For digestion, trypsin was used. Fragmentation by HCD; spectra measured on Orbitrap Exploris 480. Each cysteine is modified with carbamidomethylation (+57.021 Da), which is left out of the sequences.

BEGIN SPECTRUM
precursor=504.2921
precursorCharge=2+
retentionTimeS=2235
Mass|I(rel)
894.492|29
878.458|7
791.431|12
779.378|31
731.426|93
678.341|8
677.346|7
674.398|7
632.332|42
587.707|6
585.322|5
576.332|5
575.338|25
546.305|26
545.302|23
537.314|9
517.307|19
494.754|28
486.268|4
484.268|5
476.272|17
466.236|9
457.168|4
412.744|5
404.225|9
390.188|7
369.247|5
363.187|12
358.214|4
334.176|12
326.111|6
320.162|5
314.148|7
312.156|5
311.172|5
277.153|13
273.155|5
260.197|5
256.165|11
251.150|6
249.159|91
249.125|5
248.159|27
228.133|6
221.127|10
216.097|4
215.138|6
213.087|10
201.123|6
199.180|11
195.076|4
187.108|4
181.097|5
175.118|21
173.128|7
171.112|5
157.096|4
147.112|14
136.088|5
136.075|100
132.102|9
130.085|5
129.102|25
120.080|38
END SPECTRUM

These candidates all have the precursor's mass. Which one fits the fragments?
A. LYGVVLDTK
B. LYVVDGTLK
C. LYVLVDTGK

A
In terms of matched b and y ions, the counts are 10 for A, 5 for B and 4 for C.

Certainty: secure, 99%
Assigned peaks: 129.102 [y1-H2O]; 130.085 [y1-NH3]; 136.075 [immonium Y]; 147.112 [y1]; 157.096 [int(GV)]; 248.159 [y2]; 249.159 [a2]; 256.165 [int(GVV)]; 277.153 [b2]; 334.176 [b3]; 363.187 [y3]; 369.247 [int(GVVL)]; 476.272 [y4]; 575.338 [y5]; 674.398 [y6]; 731.426 [y7]; 894.492 [y8]